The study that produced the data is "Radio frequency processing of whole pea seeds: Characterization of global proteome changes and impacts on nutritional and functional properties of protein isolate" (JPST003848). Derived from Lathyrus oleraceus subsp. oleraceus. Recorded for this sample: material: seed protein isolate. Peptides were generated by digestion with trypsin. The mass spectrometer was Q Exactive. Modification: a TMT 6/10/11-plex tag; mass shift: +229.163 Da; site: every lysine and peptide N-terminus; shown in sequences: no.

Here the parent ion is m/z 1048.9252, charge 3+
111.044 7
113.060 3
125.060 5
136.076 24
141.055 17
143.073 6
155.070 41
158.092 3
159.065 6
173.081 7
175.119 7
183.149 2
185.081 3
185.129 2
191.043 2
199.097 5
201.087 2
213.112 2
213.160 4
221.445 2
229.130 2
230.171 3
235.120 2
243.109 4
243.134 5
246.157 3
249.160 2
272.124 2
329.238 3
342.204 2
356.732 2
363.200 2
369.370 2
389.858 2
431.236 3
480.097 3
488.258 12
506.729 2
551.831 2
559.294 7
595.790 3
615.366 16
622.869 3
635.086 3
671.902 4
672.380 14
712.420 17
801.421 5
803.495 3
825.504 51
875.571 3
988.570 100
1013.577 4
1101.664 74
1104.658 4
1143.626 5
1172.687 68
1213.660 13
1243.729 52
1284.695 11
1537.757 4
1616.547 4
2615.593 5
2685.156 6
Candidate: VGTGAPIYLAAVLEYLAAEVLELAGNAAR - firm
Theoretical neutral mass: 3143.7433 Da
Mass error: +3.3 ppm
Backbone bonds with an ion: 17 of 28
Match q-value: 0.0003
Organism: Pisum sativum
Stretches of unproven order: G2-A5, L9-A10, V12-L16, A18-E19, V20-L21, N26-A27
Annotated peaks: 136.076 = immonium Y, 158.092 = y1-NH3, 175.119 = y1, 185.129 = int LA, 201.087 = int AE, 213.160 = int VL, 229.130 = y2-NH3, 230.171 = whole tag, 243.109 = int AGN, 243.134 = int LE, 246.157 = y2, 272.124 = int AAE, 329.238 = b1, 342.204 = int VLE, 431.236 = y4, 488.258 = y5, 559.294 = y6, 615.366 = b5, 672.380 = y7, 712.420 = b6, 801.421 = y8, 825.504 = b7, 988.570 = b8, 1013.577 = y10, 1172.687 = b10, 1213.660 = y12, 1243.729 = b11, 1284.695 = y13